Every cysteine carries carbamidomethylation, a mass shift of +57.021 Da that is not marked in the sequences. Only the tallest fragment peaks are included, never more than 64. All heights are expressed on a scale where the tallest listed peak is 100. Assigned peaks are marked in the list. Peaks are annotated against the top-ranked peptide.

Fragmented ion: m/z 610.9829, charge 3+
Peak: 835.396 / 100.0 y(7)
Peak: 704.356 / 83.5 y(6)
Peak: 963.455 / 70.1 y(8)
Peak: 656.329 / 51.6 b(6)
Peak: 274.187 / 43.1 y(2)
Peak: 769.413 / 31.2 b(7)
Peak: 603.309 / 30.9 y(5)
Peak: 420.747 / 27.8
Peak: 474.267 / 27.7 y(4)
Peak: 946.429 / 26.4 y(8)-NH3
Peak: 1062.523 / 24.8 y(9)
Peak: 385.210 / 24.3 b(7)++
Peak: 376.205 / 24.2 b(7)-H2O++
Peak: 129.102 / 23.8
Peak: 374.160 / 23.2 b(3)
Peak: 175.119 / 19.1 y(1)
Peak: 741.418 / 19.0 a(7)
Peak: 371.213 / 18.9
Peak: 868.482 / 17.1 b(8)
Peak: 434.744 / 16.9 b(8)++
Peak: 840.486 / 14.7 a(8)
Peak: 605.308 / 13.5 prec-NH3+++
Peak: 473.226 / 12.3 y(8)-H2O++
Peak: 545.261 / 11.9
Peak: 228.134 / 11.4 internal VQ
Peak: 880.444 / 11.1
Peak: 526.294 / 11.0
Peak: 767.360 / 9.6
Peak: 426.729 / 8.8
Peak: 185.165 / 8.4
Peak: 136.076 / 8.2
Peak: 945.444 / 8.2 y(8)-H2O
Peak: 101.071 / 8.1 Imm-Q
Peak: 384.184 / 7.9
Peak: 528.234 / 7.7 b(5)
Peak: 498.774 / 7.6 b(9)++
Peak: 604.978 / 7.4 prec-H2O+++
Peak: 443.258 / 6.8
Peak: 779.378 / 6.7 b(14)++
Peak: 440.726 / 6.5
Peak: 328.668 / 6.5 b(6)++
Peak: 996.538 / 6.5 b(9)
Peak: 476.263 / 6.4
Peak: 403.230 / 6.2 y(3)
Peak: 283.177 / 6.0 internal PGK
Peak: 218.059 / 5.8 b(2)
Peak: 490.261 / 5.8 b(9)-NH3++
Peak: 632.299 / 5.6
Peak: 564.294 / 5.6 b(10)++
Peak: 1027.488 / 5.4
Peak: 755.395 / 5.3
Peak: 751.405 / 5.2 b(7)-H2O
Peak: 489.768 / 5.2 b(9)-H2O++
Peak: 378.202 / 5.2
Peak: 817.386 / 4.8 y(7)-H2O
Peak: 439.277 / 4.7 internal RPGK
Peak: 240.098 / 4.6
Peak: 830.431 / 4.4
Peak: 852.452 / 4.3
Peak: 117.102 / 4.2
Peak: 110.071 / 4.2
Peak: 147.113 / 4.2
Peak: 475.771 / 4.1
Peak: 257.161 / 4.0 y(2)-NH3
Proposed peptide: GCRPGKIVQMTEAEVR
Match confidence: very high
Competing matches: none found
Chemical formula: C75H131N25O24S2
Precursor error: +1.6 ppm
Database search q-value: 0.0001
Organism: Homo sapiens
Precursor neutral mass: 1829.927 Da

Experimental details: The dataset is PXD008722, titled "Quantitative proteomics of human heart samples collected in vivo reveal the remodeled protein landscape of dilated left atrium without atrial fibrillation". The origin of the sample is Homo sapiens. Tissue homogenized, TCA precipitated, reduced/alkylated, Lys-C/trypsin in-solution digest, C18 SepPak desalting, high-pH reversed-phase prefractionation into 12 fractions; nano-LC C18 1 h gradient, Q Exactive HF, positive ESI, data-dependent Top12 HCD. The digesting enzyme was trypsin. Frag. method: HCD.